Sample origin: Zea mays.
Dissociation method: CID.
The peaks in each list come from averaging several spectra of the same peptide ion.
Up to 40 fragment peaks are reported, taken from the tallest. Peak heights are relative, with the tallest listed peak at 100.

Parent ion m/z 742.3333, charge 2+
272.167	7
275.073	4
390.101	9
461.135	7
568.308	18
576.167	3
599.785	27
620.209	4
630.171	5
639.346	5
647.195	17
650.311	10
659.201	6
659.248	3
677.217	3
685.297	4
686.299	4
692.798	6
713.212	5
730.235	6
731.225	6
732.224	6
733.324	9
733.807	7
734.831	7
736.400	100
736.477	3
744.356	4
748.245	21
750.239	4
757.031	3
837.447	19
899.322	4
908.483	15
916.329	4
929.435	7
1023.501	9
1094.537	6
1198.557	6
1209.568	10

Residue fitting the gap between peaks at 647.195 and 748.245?
Taking the difference yields 101.050, in agreement with threonine (T), residue mass 101.048.

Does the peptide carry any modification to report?
Yes, specifically carbamidomethylation on C2.

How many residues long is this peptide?
The peptide is 14 residues long.

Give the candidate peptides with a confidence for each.
NC(+57.02)DADATPAPAQPR (confidence 0.99)

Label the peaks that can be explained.
y7 736.400, b7 748.245, y8 837.447, y5 568.308, b6 647.195, y9 908.483, y12 1209.568, y10 1023.501, p-H2O++ 733.324, b3 390.101, p-NH3++ 733.807, y2 272.167, b4 461.135, b7-NH3 731.225, b7-H2O 730.235, y11 1094.537, b6-NH3 630.171, y6 639.346, b9 916.329, b2 275.073, y13++ 685.297, b5 576.167